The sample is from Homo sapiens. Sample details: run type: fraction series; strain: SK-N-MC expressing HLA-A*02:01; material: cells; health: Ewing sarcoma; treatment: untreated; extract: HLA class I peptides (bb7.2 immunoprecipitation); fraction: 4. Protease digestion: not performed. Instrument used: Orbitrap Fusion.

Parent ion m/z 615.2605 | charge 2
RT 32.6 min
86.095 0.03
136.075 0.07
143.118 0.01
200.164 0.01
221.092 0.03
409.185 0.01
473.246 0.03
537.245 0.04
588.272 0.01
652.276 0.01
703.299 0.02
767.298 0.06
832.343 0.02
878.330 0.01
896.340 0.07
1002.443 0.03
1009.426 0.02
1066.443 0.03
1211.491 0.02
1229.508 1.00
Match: YGLEDDQRSM(ox)
Confidence: secure
Chemical formula: C49H76N14O21S; Calculated monoisotopic mass: 1228.5030 Da; Mass error: +2.8 ppm; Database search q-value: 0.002
Ions assigned: y3 (409.185), y4 (537.245), y5 (652.276), y6 (767.298), y7 (896.340), y8 (1009.426), y9 (1066.443), b2 (221.092), y4-CH4SO (473.246), y5-CH4SO (588.272), y6-CH4SO (703.299), y7-CH4SO (832.343), y7-H2O (878.330), y9-CH4SO (1002.443), prec (1229.508), immonium L/I (86.095), immonium Y (136.075)